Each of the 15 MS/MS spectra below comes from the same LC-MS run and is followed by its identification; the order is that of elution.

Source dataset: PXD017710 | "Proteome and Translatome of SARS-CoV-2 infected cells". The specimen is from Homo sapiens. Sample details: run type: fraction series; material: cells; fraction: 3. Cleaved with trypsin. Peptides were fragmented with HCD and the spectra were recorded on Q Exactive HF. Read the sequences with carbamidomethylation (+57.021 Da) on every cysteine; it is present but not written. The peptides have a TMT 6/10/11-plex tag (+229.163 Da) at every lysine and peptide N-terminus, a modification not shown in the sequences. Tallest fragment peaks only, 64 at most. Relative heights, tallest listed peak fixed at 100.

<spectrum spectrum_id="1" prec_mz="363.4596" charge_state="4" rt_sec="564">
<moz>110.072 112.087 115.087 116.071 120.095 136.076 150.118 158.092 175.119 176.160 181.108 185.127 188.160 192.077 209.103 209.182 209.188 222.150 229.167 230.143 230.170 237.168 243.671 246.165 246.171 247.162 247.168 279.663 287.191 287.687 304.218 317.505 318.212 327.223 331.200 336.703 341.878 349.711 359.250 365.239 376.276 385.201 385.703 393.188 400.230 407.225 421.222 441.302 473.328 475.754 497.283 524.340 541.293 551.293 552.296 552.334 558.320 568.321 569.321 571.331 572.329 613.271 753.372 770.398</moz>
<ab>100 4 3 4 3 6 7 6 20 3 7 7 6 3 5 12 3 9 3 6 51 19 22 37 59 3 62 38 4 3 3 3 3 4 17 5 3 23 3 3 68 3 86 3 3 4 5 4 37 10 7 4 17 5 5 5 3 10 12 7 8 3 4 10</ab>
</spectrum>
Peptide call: GRDPDAHPK
Chance of being right: 0.99
Not ruled out: none
Mods: only the fixed ones | Cleavages seen: 7 of 8 | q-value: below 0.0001
Fragment annotation: 110.07 is imm H, 385.70 is b5(2+), 376.28 is y1, 230.17 is cleaved tag, 279.66 is b3(2+), 473.33 is y2, 237.17 is y2(2+), 541.29 is b3-NH3, 770.40 is b5, 222.15 is b2(2+), 181.11 is int AH-CO, 209.10 is int AH, 421.22 is b6(2+), 287.19 is b1, 753.37 is b5-NH3, 112.09 is imm R-NH3, 558.32 is b3, 359.25 is y1-NH3

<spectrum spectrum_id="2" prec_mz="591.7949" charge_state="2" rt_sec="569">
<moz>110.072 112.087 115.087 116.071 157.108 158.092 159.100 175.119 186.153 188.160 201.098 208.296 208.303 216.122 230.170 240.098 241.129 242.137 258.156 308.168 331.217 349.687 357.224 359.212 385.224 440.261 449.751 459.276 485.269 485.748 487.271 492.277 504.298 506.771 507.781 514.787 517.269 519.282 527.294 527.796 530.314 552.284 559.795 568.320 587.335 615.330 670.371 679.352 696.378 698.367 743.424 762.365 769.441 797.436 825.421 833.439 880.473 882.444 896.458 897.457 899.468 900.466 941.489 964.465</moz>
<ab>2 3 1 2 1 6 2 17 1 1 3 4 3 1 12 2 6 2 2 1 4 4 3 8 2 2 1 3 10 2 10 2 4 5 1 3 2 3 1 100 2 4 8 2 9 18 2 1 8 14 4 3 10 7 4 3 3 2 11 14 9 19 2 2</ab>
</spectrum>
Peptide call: EQQM(+15.99)VM(+15.99)R
Chance of being right: 0.99
Not ruled out: none
Mods: oxidation on M4 and oxidation on M6 | Cleavages seen: 5 of 6 | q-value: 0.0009
Fragment annotation: 615.33 is b3, 175.12 is y1, 698.37 is b4-CH4SO, 230.17 is cleaved tag, 487.27 is b2, 587.34 is a3, 559.80 is parent-CH4SO(2+), 359.21 is b1, 797.44 is b5-CH4SO, 158.09 is y1-NH3, 331.22 is a1, 112.09 is imm R-NH3, 762.37 is b4, 357.22 is y3-CH4SO, 459.28 is a2, 258.16 is y2-CH4SO, 157.11 is y1-H2O

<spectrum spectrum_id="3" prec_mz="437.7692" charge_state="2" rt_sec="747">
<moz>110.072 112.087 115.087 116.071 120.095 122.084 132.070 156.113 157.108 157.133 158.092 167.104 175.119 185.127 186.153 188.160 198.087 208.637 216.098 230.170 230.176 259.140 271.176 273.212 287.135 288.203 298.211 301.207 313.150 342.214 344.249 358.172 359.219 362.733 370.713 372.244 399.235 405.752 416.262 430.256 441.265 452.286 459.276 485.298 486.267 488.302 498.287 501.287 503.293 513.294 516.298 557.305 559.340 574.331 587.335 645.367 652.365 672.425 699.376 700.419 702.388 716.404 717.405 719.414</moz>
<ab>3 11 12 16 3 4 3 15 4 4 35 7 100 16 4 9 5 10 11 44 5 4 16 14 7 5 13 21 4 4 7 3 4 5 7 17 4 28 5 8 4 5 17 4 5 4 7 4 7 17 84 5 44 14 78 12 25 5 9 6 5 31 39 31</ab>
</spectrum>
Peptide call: AASGALR
Chance of being right: 0.99
Not ruled out: none
Mods: only the fixed ones | Cleavages seen: 6 of 6 | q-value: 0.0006
Fragment annotation: 175.12 is y1, 516.30 is b4, 587.34 is b5, 230.17 is cleaved tag, 559.34 is a5, 158.09 is y1-NH3, 301.21 is b1, 372.24 is b2, 459.28 is b3, 271.18 is y2-NH3, 185.13 is int AL, 273.21 is a1, 574.33 is y6, 216.10 is int ASG, 112.09 is imm R-NH3, 208.64 is y4(2+), 287.14 is int ASGA, 503.29 is y5, 498.29 is b4-H2O, 344.25 is a2, 700.42 is b6, 288.20 is y2, 416.26 is y4, 198.09 is int ASG-H2O, 557.31 is y6-NH3, 486.27 is y5-NH3, 672.43 is a6, 342.21 is y3-NH3, 157.13 is int AL-CO, 488.30 is a4, 157.11 is y1-H2O, 441.27 is b3-H2O, 399.24 is y4-NH3

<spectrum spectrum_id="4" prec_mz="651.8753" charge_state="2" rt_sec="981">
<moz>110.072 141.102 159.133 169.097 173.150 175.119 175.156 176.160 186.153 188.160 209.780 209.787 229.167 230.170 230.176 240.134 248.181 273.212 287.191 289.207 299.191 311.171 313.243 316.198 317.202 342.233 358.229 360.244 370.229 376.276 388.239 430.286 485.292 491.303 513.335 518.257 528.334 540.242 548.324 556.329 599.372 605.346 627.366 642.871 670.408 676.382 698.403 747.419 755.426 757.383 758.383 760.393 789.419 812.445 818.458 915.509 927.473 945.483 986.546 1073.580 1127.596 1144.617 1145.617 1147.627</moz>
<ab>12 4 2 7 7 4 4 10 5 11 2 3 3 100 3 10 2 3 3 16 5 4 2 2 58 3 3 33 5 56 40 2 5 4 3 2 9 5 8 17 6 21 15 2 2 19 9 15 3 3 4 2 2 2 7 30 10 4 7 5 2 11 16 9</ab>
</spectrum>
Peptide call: SAPAAAGGDK
Chance of being right: 0.99
Not ruled out: none
Mods: only the fixed ones | Cleavages seen: 9 of 9 | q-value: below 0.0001
Fragment annotation: 230.17 is cleaved tag, 317.20 is b1, 376.28 is y1, 388.24 is b2, 360.24 is a2, 915.51 is y8, 605.35 is y4, 676.38 is y5, 556.33 is b4, 289.21 is a1, 627.37 is b5, 747.42 is y6, 240.13 is int APA, 927.47 is b9, 528.33 is a4, 698.40 is b6, 548.32 is y3, 169.10 is int AP, 818.46 is y7, 986.55 is y9, 599.37 is a5, 370.23 is b2-H2O, 485.29 is b3, 491.30 is y2, 141.10 is int AP-CO, 311.17 is int APAA, 755.43 is b7, 812.45 is b8, 642.87 is parent-H2O(2+), 670.41 is a6

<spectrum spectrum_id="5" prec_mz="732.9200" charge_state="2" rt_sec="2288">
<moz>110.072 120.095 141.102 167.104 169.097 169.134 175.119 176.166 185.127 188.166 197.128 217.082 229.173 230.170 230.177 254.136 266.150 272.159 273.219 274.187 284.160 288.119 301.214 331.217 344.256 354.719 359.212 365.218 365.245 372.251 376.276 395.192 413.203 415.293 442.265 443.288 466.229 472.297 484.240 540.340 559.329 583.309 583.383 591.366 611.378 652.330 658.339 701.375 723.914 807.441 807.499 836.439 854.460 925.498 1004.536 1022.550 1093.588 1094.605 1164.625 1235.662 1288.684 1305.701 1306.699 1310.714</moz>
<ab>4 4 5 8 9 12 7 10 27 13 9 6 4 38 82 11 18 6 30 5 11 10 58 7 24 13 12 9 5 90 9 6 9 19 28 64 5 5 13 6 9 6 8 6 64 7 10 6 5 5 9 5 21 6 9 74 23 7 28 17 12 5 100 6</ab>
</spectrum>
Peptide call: ELSVSESQK
Chance of being right: 0.90
Not ruled out: none
Mods: only the fixed ones | Cleavages seen: 6 of 8 | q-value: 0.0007
Fragment annotation: 230.17 is cleaved tag, 359.21 is b1, 376.28 is y1, 559.33 is b3, 331.22 is a1, 591.37 is y3, 472.30 is b2, 807.44 is y5, 723.91 is parent-H2O(2+)

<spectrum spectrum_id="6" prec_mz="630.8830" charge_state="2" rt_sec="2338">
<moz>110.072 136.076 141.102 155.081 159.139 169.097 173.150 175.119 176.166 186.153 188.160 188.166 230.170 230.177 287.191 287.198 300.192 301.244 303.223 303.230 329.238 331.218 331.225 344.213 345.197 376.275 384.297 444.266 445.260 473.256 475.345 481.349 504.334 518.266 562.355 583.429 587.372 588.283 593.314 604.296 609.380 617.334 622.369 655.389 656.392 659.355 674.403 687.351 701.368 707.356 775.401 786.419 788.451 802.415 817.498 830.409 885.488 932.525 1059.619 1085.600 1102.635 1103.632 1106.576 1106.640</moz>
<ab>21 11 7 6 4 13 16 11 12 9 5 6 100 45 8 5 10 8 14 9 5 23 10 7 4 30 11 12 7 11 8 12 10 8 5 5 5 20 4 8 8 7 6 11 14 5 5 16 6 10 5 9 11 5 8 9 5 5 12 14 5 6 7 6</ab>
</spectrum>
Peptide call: VDGGEVVK
Chance of being right: 0.99
Not ruled out: none
Mods: only the fixed ones | Cleavages seen: 5 of 7 | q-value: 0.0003
Fragment annotation: 230.17 is cleaved tag, 376.28 is y1, 687.35 is b5, 444.27 is b2, 786.42 is b6, 301.24 is a1, 817.50 is y6, 475.35 is y2, 622.37 is parent-NH3(2+), 885.49 is b7, 659.36 is a5, 932.53 is y7, 329.24 is b1

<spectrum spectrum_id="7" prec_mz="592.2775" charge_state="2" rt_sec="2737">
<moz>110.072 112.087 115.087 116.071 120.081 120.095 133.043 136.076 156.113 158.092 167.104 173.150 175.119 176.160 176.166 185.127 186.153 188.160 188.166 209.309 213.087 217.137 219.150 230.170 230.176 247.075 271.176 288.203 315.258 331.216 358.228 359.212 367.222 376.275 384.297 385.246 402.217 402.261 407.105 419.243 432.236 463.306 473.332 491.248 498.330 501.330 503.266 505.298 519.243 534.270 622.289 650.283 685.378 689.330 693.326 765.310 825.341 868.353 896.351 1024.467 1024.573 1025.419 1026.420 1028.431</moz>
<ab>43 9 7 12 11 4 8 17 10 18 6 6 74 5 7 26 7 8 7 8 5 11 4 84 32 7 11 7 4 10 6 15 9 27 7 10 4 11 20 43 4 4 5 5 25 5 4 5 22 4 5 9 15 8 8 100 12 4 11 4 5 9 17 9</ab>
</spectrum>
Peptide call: ECMDMLR
Chance of being right: 0.99
Not ruled out: none
Mods: only the fixed ones | Cleavages seen: 6 of 6 | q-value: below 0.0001
Fragment annotation: 765.31 is b4, 230.17 is cleaved tag, 175.12 is y1, 419.24 is y3, 519.24 is b2, 407.11 is int CMD, 158.09 is y1-NH3, 359.21 is b1, 825.34 is y6, 271.18 is y2-NH3, 896.35 is b5, 331.22 is a1, 112.09 is imm R-NH3, 650.28 is b3, 133.04 is imm C(cam), 288.20 is y2, 491.25 is a2, 622.29 is a3, 534.27 is y4, 402.22 is y3-NH3, 868.35 is a5

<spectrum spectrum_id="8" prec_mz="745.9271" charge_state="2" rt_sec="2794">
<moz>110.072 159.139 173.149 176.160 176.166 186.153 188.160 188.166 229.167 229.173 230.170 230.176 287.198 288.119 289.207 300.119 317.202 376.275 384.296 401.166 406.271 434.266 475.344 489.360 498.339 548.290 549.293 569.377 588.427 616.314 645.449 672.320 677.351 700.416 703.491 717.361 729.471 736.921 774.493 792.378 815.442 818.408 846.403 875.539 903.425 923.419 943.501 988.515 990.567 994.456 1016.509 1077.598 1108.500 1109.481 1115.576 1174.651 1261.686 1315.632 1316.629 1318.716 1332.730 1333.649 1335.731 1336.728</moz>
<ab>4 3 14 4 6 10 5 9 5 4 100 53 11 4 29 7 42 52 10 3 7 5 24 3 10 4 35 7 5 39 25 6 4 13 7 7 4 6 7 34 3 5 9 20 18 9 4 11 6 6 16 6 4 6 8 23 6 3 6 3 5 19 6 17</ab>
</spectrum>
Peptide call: SPSDTEGLVK
Chance of being right: 0.99
Not ruled out: none
Mods: only the fixed ones | Cleavages seen: 9 of 9 | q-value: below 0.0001
Fragment annotation: 230.17 is cleaved tag, 376.28 is y1, 317.20 is b1, 616.31 is b4, 289.21 is a1, 645.45 is y4, 475.34 is y2, 1174.65 is y9, 875.54 is y6, 903.43 is b7, 1016.51 is b8, 988.52 is a8, 846.40 is b6, 1115.58 is b9, 717.36 is b5, 300.12 is int PSD, 774.49 is y5, 736.92 is parent-H2O(2+), 1077.60 is y8, 990.57 is y7, 588.43 is y3, 818.41 is a6, 288.12 is int TEG, 401.17 is int PSDT

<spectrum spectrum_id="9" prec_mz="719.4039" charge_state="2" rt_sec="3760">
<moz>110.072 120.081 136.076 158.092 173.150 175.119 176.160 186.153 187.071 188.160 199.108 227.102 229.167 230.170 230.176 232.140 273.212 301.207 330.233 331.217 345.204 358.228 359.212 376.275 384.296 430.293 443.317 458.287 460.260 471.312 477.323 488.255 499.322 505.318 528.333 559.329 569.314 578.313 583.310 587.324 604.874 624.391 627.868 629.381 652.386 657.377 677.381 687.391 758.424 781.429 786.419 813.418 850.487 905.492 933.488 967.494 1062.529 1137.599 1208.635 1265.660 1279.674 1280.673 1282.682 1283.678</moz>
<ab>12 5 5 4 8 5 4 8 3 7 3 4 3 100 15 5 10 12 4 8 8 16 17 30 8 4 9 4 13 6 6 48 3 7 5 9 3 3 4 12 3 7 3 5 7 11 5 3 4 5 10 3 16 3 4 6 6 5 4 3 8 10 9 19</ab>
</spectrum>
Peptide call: AGLGEEFEK
Chance of being right: 0.99
Not ruled out: none
Mods: only the fixed ones | Cleavages seen: 8 of 8 | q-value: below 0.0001
Fragment annotation: 230.17 is cleaved tag, 376.28 is y1, 358.23 is b2, 301.21 is b1, 657.38 is b5, 786.42 is b6, 273.21 is a1, 443.32 is a3, 652.39 is y3, 505.32 is y2, 967.49 is y6, 471.31 is b3, 1062.53 is b8, 528.33 is b4, 1137.60 is y8, 629.38 is a5, 781.43 is y4, 120.08 is imm F, 933.49 is b7, 758.42 is a6, 330.23 is a2, 905.49 is a7

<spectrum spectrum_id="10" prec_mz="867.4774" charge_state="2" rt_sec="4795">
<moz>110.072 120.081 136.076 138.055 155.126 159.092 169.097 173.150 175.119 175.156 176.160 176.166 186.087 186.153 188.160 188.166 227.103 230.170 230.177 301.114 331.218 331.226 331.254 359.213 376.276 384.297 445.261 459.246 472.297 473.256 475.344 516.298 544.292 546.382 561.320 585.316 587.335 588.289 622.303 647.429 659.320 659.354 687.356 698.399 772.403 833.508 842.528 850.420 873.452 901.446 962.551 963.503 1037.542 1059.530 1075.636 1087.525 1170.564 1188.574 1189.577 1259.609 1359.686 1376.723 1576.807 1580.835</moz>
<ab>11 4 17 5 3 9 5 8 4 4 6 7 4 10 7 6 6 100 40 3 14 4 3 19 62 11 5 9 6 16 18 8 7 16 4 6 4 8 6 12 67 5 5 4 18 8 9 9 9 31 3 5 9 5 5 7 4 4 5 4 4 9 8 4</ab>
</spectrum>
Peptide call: ENADLEWTAVK
Chance of being right: 0.99
Not ruled out: none
Mods: only the fixed ones | Cleavages seen: 10 of 10 | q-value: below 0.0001
Fragment annotation: 230.17 is cleaved tag, 659.32 is b4, 376.28 is y1, 901.45 is b6, 359.21 is b1, 772.40 is b5, 475.34 is y2, 546.38 is y3, 473.26 is b2, 331.22 is a1, 647.43 is y4, 873.45 is a6, 159.09 is imm W, 516.30 is a3, 833.51 is y5, 1087.53 is b7, 544.29 is b3, 1059.53 is a7, 1075.64 is y7, 445.26 is a2, 1189.58 is b8 13C, 186.09 is int NA, 1170.56 is b8-H2O, 1188.57 is b8, 1259.61 is b9, 301.11 is int NAD, 962.55 is y6

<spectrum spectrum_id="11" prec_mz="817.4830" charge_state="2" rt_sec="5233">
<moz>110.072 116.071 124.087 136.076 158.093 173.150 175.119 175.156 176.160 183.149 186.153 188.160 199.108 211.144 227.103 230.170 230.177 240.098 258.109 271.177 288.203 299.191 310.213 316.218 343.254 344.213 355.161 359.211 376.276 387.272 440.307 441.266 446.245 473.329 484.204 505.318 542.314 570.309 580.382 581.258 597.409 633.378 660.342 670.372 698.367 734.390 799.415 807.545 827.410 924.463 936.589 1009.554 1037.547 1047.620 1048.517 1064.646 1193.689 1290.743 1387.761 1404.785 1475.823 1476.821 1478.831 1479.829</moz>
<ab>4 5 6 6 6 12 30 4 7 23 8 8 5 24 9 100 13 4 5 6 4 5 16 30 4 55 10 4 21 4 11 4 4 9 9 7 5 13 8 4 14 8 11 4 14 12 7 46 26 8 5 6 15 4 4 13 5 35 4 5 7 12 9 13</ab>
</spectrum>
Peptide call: NPEQEPIPIVLR
Chance of being right: 0.90
Not ruled out: none
Mods: only the fixed ones | Cleavages seen: 10 of 11 | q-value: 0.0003
Fragment annotation: 230.17 is cleaved tag, 344.21 is b1, 807.55 is y7, 1290.74 is y11, 316.22 is a1, 175.12 is y1, 827.41 is b5, 211.14 is int PI, 183.15 is int PI-CO, 310.21 is int PIV, 1037.55 is b7, 597.41 is y5, 698.37 is b4, 570.31 is b3, 1064.65 is y9, 355.16 is int PEQ, 484.20 is int PEQE, 227.10 is int PE, 580.38 is y5-NH3, 924.46 is b6, 799.42 is a5, 271.18 is y2-NH3, 1009.55 is a7, 158.09 is y1-NH3, 258.11 is int EQ, 936.59 is y8, 542.31 is a3, 199.11 is int PE-CO, 1193.69 is y10, 581.26 is int PEQEP, 288.20 is y2, 1047.62 is y9-NH3, 441.27 is b2, 670.37 is a4, 240.10 is int EQ-H2O, 387.27 is y3

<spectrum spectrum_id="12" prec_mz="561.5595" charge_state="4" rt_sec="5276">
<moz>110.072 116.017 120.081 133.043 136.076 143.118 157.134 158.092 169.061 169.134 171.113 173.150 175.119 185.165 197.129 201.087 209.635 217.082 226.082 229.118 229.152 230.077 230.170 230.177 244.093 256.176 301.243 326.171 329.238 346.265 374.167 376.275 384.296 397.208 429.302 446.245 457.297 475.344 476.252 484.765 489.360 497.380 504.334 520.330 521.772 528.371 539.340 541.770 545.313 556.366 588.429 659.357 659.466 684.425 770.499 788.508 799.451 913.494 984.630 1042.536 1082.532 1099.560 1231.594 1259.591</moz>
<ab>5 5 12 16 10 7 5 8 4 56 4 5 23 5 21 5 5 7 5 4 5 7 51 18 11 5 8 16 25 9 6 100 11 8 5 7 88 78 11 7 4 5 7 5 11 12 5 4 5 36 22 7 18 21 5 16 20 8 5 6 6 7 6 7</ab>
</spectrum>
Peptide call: VQVQDNEGCPVEALVK
Chance of being right: 0.99
Not ruled out: none
Mods: only the fixed ones | Cleavages seen: 14 of 15 | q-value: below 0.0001
Fragment annotation: 376.28 is y1, 457.30 is b2, 475.34 is y2, 169.13 is int PV-CO, 230.17 is cleaved tag, 556.37 is b3, 329.24 is b1, 588.43 is y3, 197.13 is int PV, 684.43 is b4, 799.45 is b5, 659.47 is y4, 326.17 is int PVE, 788.51 is y5, 133.04 is imm C(cam), 528.37 is a3, 244.09 is int QD, 913.49 is b6, 301.24 is a1, 397.21 is int PVEA, 1259.59 is b9, 1099.56 is b8, 230.08 is int DN, 1042.54 is b7, 1231.59 is a9, 1082.53 is b8-NH3, 539.34 is b3-NH3, 201.09 is int EA, 429.30 is a2, 984.63 is y7, 770.50 is y5-H2O, 229.12 is int VE

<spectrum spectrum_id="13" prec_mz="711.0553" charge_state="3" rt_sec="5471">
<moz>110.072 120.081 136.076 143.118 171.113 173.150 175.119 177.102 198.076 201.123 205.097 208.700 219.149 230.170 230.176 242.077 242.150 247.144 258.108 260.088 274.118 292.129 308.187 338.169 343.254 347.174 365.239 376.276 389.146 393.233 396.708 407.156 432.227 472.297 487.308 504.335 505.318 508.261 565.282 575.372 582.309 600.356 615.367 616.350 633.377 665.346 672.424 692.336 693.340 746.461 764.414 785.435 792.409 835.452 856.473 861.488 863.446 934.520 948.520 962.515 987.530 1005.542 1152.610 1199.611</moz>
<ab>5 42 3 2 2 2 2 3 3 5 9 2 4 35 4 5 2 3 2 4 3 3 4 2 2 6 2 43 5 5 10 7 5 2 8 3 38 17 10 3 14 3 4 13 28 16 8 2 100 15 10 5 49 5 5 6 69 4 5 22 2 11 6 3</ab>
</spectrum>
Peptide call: LEQGQAIDDLM(+15.99)PAQK
Chance of being right: 0.90
Not ruled out: none
Mods: oxidation on M11 | Cleavages seen: 10 of 14 | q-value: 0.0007
Fragment annotation: 376.28 is y1, 230.17 is cleaved tag, 665.35 is y10-NH3(2+), 672.42 is y4, 487.31 is y2-NH3, 856.47 is b6, 785.44 is b5, 504.34 is y2, 575.37 is y3, 1199.61 is b9, 600.36 is b3, 472.30 is b2, 343.25 is b1

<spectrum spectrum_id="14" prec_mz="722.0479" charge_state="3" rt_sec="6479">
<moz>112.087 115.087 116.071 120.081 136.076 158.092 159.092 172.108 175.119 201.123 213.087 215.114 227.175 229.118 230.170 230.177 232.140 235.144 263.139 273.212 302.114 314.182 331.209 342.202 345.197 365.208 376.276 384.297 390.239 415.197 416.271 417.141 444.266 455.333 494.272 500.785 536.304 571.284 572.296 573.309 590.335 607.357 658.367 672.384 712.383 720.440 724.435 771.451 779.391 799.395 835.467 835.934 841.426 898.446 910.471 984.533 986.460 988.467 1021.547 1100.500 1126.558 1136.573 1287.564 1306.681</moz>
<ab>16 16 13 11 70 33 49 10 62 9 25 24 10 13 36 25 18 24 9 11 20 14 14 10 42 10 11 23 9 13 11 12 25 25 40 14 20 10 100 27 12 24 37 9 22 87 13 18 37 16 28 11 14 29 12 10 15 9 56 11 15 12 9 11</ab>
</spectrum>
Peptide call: DVEREGLDWDLIYVGR
Chance of being right: 0.99
Not ruled out: none
Mods: only the fixed ones | Cleavages seen: 14 of 15 | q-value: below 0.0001
Fragment annotation: 572.30 is b8(2+), 720.44 is y6, 136.08 is imm Y, 175.12 is y1, 1021.55 is y8, 159.09 is imm W, 345.20 is b1, 494.27 is y4, 779.39 is b11(2+), 230.17 is cleaved tag, 158.09 is y1-NH3, 898.45 is b6-NH3, 835.47 is y7, 573.31 is b3, 444.27 is b2, 607.36 is y5, 235.14 is int YV-CO, 215.11 is y2-NH3, 712.38 is b4-NH3, 302.11 is int DW, 232.14 is y2, 112.09 is imm R-NH3, 1126.56 is b8-NH3, 331.21 is y3, 841.43 is b5-NH3, 314.18 is y3-NH3, 229.12 is int VE, 415.20 is int LDW, 1136.57 is y9, 590.34 is y5-NH3, 910.47 is y15(2+), 417.14 is int DWD, 835.93 is b12(2+), 1306.68 is y11, 416.27 is a2, 342.20 is int DLI, 227.18 is int LI, 365.21 is b4(2+), 390.24 is int LIY, 201.12 is int VE-CO, 263.14 is int YV

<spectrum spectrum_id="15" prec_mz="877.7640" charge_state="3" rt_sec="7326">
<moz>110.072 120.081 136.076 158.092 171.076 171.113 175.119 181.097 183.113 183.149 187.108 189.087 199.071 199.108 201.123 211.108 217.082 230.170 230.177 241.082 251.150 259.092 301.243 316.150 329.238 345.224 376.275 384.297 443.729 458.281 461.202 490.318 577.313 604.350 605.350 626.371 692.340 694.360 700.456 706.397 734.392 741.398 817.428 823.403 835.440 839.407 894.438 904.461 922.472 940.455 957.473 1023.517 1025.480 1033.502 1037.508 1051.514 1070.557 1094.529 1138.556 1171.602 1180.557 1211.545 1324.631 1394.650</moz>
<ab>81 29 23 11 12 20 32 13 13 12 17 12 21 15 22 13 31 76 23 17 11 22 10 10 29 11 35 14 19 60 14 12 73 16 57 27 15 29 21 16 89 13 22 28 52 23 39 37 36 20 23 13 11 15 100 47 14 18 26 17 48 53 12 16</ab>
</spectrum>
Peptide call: VEFETSEEVDVTPTFDTMGLR
Chance of being right: 0.99
Not ruled out: none
Mods: only the fixed ones | Cleavages seen: 17 of 20 | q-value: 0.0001
Fragment annotation: 1037.51 is y9, 734.39 is b4, 230.17 is cleaved tag, 577.31 is y5, 458.28 is b2, 605.35 is b3, 835.44 is b5, 1180.56 is b8, 1051.51 is b7, 904.46 is b6-H2O, 922.47 is b6, 175.12 is y1, 217.08 is int SE, 329.24 is b1, 120.08 is imm F, 1138.56 is y10, 839.41 is y7, 259.09 is int EE, 201.12 is int VT, 817.43 is b5-H2O, 199.07 is int SE-H2O, 171.11 is int GL, 940.46 is y8, 241.08 is int EE-H2O, 706.40 is a4, 1394.65 is b10, 199.11 is int TP, 692.34 is y6, 1033.50 is b7-H2O, 461.20 is int PTFD, 183.11 is int VT-H2O, 1023.52 is a7, 181.10 is int TP-H2O, 171.08 is int TS-H2O, 189.09 is int TS, 158.09 is y1-NH3, 345.22 is y3, 301.24 is a1, 316.15 is int DVT